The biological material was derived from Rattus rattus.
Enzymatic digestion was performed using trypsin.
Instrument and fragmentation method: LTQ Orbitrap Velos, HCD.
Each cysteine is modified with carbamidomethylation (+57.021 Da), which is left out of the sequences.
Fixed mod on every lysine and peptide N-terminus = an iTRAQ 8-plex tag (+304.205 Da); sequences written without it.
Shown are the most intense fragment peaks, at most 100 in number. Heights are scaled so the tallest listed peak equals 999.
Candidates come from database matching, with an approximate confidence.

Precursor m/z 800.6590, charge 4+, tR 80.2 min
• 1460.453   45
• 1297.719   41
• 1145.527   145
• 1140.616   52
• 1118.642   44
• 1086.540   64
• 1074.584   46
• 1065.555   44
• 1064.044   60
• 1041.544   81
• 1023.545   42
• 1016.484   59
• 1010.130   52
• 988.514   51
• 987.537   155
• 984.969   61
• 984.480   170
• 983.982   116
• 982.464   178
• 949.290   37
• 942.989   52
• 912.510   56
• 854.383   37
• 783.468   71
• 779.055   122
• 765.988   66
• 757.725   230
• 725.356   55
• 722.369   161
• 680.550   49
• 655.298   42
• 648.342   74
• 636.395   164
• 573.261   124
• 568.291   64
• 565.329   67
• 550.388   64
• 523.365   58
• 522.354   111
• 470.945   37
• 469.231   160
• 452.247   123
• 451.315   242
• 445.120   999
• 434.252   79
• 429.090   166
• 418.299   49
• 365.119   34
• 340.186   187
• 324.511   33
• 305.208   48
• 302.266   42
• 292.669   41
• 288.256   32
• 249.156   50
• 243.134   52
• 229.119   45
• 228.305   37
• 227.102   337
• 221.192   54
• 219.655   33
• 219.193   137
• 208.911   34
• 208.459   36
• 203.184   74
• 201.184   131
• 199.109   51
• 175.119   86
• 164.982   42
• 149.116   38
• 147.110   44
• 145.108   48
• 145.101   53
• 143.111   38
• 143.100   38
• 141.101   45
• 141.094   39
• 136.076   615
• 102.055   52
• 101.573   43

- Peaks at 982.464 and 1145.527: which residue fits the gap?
  Gap: 163.063 | Match: tyrosine (Y) | Residue mass: 163.063

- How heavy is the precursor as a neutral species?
  It comes to 3198.607 Da, via (m/z − 1.00728) × 4.

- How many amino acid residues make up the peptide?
  21 residues long.

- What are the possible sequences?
  M[Oxidation]LCEQYYLVAPELEVEEFNAK
Conf.: 0.99

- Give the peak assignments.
  451.315 [y1+], 522.354 [y2+], 636.395 [y3+], 783.468 [y4+], 912.510 [y5+], 1041.544 [y6+], 1140.616 [y7+], 452.247 [b1+], 565.329 [b2+], 725.356 [b3+], 982.464 [b5+], 1145.527 [b6+], 1023.545 [y6-H2O+], 340.186 [internal PEL], 469.231 [internal PELE], 568.291 [internal PELEV], 102.055 [immonium E], 136.076 [immonium Y], 305.208 [tag ion], 523.365 [y2+ iso1]

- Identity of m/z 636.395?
  m/z 636.395 = y3+; the last 3 residues (NAK), charge 1+.